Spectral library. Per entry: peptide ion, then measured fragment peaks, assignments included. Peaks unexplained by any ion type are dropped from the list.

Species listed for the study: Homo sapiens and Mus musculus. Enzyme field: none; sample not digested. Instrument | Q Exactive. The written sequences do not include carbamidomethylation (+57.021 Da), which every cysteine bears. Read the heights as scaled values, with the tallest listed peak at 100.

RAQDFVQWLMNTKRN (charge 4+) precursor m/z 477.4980
101.0695 9 imm(Q)
120.0805 68 imm(F)
159.0904 17 imm(W)
356.2013 7 b3
471.2284 100 b4
586.8005 20 y9-H2O++
615.3201 8 y5-NH3
618.2958 95 b5
632.3424 17 y5
689.3674 11 a6
717.3646 20 b6
746.3622 11 y6-NH3
763.3811 56 y6
876.4663 47 y7
1045.5225 8 y8-NH3
1172.5857 10 y9-H2O
1173.5798 64 y9-NH3
1190.6088 20 y9
Estimated confidence: 99%

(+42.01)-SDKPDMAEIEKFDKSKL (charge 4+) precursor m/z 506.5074
102.0552 24 a1
104.0528 33 imm(M)
120.0804 100 imm(F)
130.0494 14 b1
260.1960 9 y2
475.3215 10 y4
585.2483 67 b5
609.8381 18 y10-H2O++
716.2879 27 b6
737.4192 16 y6
865.5032 27 y7
976.5439 26 y8-H2O
994.5499 36 y8
1107.6284 45 y9
1218.6646 14 y10-H2O
1236.6804 44 y10
1307.7150 47 y11
1650.8345 40 y14
1893.9509 10 y16
Estimated confidence: 99%

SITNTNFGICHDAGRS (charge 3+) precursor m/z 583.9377
173.1280 100 a2
201.1226 22 b2
216.0970 18 internal-TN
302.1706 3 b3
390.2077 15 y4
505.2325 11 y5
642.2924 16 y6
766.3333 4 y14-H2O++
802.3228 36 y7
915.4058 8 y8
972.4265 41 y9
1119.4917 31 y10
1216.5156 5 y11-NH3
1233.5337 19 y11
1316.5754 8 y12-H2O
1334.5850 28 y12
1431.6033 8 y13-NH3
1448.6227 15 y13
1531.6580 7 y14-H2O
1532.6534 23 y14-NH3
1549.6752 51 y14
Estimated confidence: 99%